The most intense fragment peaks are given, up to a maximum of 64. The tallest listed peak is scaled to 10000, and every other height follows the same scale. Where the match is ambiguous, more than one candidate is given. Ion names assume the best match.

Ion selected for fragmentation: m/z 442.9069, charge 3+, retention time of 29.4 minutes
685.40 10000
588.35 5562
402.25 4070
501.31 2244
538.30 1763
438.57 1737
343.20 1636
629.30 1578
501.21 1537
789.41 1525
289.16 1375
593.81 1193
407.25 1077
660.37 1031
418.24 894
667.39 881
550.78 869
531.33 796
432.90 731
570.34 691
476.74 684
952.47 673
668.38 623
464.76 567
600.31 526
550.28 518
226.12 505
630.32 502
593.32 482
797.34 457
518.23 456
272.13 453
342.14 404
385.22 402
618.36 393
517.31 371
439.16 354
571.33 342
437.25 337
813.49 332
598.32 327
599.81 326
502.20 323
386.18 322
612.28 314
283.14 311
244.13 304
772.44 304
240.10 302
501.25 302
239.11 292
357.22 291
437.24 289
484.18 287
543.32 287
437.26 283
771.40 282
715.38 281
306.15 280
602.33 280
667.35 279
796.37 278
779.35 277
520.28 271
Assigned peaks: y(2)-H2O (272.13) | y(3) (418.24) | precursor-NH3^3 (437.24) | y(7)^2 (476.74) | b(4)-H2O (520.28) | y(4) (531.33) | b(4) (538.30) | y(8)^2 (550.28) | y(9)^2 (599.81) | y(5) (660.37) | b(5) (667.35) | y(6)-H2O (771.40) | b(6)-NH3 (779.35) | y(6) (789.41) | b(6) (796.37) | y(7) (952.47)
Best hit: KVFYEELKDR, probability 0.99
Elemental formula: C61H95N15O18 | Monoisotopic mass: 1325.6980 Da | Precursor mass error: +0.7 ppm | Matched intensity: 18% | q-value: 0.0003 | Observed mass: 1325.699 Da | Order taken from the database: K8-R10

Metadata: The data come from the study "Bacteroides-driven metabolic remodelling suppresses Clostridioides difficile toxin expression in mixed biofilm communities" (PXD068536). The origin of the sample is Phocaeicola dorei CL02T00C15. The sample: strain: CL02T00C15; medium: SAB+ broth. Proteolytic enzyme: trypsin. The peptides were measured on timsTOF Pro.